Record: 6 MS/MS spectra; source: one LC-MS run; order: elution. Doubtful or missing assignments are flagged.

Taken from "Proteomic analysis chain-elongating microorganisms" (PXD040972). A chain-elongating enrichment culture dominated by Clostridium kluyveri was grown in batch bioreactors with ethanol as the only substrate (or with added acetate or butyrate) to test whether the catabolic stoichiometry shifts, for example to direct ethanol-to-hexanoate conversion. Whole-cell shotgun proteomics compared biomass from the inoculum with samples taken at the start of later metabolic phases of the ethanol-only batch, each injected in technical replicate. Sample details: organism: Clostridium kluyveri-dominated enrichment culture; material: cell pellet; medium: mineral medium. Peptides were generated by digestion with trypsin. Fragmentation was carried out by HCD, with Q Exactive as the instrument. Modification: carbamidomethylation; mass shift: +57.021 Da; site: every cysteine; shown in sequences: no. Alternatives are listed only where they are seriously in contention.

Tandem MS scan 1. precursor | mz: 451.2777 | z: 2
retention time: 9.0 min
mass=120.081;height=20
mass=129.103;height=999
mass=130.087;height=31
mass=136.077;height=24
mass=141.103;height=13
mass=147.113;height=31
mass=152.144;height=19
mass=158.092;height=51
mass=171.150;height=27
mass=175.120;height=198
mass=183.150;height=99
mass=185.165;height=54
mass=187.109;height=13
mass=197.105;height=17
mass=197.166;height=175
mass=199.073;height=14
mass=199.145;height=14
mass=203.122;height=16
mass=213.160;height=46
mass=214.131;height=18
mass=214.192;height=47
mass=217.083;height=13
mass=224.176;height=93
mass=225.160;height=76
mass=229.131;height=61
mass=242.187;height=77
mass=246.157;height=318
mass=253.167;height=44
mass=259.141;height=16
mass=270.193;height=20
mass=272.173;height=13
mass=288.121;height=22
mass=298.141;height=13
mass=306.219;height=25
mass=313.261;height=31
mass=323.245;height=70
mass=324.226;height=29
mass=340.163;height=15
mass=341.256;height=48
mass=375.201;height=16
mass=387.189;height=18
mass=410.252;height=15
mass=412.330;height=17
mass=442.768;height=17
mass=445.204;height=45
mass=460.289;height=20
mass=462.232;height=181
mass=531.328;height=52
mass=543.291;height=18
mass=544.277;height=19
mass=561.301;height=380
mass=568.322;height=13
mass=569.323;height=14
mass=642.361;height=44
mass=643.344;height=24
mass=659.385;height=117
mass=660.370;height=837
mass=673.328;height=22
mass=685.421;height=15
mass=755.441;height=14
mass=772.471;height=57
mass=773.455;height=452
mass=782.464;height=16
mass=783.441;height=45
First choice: not identified

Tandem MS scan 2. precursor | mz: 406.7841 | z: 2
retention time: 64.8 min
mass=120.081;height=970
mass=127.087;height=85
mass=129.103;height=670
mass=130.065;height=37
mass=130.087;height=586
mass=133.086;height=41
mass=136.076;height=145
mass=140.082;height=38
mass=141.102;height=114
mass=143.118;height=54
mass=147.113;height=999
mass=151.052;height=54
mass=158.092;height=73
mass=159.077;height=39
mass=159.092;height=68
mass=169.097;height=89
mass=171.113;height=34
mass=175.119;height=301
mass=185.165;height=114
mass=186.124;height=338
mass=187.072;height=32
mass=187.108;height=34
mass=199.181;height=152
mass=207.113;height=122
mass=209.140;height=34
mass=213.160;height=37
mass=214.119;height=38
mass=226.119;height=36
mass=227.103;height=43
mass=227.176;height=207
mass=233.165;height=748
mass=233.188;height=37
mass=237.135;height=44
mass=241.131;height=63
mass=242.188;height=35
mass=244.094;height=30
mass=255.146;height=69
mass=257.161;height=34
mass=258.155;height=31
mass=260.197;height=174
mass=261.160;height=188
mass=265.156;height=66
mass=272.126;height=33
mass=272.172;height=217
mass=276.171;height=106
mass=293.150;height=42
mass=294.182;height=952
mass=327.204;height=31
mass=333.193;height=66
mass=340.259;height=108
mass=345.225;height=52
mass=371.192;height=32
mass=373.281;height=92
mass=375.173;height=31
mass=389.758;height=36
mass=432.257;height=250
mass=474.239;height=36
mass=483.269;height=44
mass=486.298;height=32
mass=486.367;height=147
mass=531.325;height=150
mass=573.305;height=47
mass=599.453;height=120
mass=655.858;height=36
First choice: NVILLLK [65%]; else none of these [35%]
Explained peaks: y1 (147.113), y1-H2O (129.103), y1-NH3 (130.087), a2 (186.124), y2 (260.197), y4 (486.367), y5 (599.453), int. ILL (340.259), y3 (373.281), b2 (214.119), y2-H2O (242.188), b3 (327.204)

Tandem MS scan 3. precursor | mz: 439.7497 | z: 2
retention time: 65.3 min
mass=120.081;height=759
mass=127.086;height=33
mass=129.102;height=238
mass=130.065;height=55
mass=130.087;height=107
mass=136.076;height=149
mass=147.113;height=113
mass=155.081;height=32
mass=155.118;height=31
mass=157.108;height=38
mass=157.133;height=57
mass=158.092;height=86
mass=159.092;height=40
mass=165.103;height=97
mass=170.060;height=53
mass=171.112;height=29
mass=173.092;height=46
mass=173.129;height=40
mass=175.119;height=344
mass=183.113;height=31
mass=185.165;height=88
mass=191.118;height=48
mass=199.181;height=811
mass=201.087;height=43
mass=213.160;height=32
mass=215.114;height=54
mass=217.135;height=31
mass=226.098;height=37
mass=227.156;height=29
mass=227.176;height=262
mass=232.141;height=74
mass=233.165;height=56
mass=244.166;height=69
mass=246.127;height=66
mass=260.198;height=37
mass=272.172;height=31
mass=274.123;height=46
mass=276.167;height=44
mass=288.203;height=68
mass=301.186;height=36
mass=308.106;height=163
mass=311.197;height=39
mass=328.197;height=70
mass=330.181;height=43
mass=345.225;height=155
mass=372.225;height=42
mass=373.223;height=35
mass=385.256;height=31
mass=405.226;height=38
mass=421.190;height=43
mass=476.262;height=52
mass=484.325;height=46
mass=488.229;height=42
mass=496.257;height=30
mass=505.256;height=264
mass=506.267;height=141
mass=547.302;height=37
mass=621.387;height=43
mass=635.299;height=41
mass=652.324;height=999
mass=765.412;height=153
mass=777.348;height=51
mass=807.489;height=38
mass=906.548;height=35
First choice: IIFCIGR [95%]
Theoretical neutral mass: 877.4844 Da | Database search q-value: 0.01
Explained peaks: y5 (652.324), a2 (199.181), F immonium (120.081), y1 (175.119), y4 (505.256), b2 (227.176), int. FC (308.106), y3 (345.225), y6 (765.412), y1-NH3 (158.092), y2 (232.141), y3-NH3 (328.197), int. CI-CO (246.127), y2-NH3 (215.114), int. CI (274.123), int. IFC (421.190), y4-NH3 (488.229), y5-NH3 (635.299), y1-H2O (157.108), int. IG (171.112)

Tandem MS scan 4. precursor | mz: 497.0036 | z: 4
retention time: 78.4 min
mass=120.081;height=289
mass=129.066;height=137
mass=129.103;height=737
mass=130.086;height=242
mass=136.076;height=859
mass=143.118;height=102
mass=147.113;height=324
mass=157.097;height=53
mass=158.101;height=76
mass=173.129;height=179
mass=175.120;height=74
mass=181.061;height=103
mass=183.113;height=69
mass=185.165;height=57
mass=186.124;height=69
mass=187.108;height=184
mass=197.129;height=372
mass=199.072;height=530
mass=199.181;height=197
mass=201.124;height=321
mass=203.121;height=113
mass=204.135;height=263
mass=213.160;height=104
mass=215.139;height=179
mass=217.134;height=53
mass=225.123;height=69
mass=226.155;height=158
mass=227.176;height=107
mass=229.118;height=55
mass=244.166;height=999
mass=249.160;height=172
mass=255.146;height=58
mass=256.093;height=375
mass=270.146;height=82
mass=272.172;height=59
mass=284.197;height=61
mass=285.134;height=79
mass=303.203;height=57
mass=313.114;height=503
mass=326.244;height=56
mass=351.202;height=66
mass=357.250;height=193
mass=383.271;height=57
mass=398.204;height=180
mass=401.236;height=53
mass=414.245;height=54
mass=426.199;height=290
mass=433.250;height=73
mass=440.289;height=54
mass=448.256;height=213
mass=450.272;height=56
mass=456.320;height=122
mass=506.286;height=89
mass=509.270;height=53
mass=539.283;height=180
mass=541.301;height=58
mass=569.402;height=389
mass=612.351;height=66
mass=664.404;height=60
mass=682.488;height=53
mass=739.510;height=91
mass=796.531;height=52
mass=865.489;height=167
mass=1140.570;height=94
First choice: IYGVQFHPEVEHTPFGK [90%]
Theoretical neutral mass: 1983.9843 Da | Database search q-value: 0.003
Explained peaks: Y immonium (136.076), y1-H2O (129.103), y1 (147.113), F immonium (120.081), y2 (204.135), y1-NH3 (130.086), y4 (448.256), y2-NH3 (187.108), a2 (249.160), y10 (1140.570), b4 (433.250), y2-H2O (186.124), y3 (351.202)

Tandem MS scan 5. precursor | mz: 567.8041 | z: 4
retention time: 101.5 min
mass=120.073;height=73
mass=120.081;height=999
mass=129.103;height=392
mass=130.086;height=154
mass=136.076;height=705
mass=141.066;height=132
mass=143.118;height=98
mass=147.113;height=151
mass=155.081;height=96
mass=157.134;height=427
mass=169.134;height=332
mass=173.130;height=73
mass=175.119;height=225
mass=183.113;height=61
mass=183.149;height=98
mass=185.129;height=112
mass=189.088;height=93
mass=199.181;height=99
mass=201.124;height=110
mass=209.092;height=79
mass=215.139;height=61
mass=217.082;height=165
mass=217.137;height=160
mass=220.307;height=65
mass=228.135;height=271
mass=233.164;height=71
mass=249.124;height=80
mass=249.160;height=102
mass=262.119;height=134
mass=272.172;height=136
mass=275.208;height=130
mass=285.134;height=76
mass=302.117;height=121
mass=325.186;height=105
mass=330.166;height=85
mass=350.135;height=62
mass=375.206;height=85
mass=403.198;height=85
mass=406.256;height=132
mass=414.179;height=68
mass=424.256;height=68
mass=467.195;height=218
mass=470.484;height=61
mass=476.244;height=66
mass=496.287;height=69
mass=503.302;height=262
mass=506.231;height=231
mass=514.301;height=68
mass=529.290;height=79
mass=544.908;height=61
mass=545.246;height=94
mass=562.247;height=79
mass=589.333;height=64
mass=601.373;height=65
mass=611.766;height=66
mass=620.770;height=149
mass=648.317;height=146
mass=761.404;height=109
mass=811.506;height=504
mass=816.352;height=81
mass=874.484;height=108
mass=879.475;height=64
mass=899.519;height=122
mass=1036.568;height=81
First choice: AITDLFGLSEDKVNVYPMKK [90%]
Theoretical neutral mass: 2267.1872 Da | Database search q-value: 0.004
Explained peaks: F immonium (120.081), Y immonium (136.076), a2 (157.134), y1-H2O (129.103), y4 (503.302), y1-NH3 (130.086), y1 (147.113), y2 (275.208), b2 (185.129), int. ITD (330.166), y7 (879.475)

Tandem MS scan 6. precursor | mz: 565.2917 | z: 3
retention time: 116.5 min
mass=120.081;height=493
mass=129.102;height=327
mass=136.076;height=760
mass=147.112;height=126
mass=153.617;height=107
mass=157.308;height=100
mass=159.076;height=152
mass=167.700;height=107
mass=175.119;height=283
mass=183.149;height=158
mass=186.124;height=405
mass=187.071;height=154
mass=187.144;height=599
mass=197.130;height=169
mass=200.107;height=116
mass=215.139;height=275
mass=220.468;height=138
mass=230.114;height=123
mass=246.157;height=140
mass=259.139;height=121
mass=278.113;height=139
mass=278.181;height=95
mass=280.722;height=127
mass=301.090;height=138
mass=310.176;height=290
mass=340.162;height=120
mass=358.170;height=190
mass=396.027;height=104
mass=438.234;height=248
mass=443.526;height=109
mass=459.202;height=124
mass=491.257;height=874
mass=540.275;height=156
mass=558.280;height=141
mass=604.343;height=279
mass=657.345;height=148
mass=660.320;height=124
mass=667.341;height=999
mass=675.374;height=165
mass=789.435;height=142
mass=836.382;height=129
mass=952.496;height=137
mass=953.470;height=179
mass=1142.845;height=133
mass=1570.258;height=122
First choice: unidentified